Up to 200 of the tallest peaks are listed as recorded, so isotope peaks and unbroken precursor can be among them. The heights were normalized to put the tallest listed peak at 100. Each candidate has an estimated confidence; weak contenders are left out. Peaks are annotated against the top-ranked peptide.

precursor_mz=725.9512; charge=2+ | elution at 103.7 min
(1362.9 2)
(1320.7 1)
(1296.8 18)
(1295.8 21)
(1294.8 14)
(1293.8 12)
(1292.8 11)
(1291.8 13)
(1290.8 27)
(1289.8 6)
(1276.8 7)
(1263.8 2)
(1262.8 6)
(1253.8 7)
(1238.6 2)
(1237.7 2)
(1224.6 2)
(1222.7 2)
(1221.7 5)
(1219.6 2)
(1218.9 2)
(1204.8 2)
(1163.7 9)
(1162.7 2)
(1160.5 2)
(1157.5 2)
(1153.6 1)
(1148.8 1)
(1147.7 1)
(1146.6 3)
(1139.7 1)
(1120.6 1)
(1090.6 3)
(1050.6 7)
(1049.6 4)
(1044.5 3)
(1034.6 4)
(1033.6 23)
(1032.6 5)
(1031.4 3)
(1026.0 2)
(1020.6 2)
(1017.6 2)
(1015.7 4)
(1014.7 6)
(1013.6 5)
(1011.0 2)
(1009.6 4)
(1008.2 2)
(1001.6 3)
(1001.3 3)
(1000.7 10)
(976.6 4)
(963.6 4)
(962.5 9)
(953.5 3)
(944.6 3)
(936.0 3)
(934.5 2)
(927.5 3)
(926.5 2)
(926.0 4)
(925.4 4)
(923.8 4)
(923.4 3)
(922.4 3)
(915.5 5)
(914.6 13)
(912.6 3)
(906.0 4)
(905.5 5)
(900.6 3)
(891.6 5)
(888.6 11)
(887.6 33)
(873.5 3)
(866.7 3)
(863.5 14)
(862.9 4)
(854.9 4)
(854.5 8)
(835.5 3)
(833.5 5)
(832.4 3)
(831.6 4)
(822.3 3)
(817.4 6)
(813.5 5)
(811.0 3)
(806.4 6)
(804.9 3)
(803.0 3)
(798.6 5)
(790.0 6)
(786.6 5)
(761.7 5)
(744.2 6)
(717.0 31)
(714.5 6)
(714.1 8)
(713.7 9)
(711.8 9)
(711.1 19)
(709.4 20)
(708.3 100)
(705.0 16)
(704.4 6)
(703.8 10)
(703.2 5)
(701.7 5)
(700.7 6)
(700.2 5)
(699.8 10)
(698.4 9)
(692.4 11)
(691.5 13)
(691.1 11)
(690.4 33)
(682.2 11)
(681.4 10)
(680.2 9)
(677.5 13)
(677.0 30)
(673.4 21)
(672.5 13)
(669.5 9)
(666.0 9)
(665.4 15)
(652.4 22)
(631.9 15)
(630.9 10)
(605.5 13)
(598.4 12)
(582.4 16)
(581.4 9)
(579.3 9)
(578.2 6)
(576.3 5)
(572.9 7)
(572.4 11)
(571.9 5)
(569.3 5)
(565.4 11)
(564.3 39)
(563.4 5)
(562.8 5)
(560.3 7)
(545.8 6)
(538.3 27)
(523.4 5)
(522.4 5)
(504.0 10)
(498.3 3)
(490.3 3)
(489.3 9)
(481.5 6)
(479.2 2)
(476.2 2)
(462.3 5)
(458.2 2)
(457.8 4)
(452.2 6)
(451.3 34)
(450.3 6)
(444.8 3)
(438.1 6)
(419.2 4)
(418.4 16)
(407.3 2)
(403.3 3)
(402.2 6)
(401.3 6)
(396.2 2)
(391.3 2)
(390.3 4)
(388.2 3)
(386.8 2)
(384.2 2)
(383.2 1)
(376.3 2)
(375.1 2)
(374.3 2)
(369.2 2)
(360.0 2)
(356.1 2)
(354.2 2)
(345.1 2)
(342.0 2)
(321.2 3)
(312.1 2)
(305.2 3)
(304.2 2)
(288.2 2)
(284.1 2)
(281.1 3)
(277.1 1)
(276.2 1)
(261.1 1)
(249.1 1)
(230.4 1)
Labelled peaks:
451.3  y(3) +YIR
564.3  y(4) +L
905.5  y(7) +IID
962.5  y(8) +G
1033.6  y(9) +A
418.4  b(1) +(+304.21)-L
489.3  b(2) +A
887.6  b(6)
1000.7  b(7) +L
1163.7  b(8) +Y
1276.8  b(9) +I
944.6  y(8)-H2O
390.3  a(1)
717.0  prec-H2O++
419.2  b(1) isotope
452.2  y(3) isotope
490.3  b(2) isotope
565.4  y(4) isotope
963.6  y(8) isotope
1034.6  y(9) isotope
Shortlist: {"(+304.21)-LAGIIDLYIR": "confident, 99%"}
Molecular formula: C62[13C]7H116N14[15N]2O17
Monoisotopic mass: 1449.8880 Da
Error: -0.1 ppm
Order not fixed by the main ion series: I4-D6

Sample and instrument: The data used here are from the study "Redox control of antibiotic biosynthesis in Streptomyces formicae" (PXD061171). The biological material was derived from Streptomyces formicae. Sample conditions: material: whole-cell biomass; medium: SFM agar; time: 5 days growth. Enzyme: trypsin. The instrument in this experiment was Orbitrap Eclipse; ions were fragmented by CID. Fragment m/z values are accurate only to about 0.5.